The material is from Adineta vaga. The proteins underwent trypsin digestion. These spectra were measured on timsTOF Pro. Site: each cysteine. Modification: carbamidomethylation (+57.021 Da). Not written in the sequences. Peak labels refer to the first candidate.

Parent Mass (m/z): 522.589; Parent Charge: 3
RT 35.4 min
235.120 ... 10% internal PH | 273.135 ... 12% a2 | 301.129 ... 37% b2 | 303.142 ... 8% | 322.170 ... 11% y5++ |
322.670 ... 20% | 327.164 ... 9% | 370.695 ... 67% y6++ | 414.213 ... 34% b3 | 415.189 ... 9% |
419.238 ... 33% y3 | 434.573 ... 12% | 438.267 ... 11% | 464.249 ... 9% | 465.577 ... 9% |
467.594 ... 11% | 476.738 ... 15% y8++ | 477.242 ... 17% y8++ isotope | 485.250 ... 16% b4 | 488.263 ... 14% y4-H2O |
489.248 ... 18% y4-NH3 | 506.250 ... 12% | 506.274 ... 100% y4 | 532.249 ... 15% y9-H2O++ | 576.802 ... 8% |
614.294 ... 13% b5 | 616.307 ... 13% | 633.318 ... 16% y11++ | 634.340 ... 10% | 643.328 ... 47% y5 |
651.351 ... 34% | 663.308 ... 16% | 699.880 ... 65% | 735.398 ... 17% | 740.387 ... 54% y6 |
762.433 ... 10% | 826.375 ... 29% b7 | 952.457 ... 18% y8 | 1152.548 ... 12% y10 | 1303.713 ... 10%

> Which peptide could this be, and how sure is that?
YHLAEPDPHSPFR 99%

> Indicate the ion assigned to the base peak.
m/z 506.274 is identified as y4, representing the last 4 residues (SPFR), charge 1+.

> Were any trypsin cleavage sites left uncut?
There are none.

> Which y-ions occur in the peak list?
y3, y4, y5, y6, y8, y10 and y11.

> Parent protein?
SPRY domain-containing protein (EDS130_LOCUS40075, A0A815Q9W7, Adineta ricciae), residues 275 to 287; number of other genes with the same peptide: 9.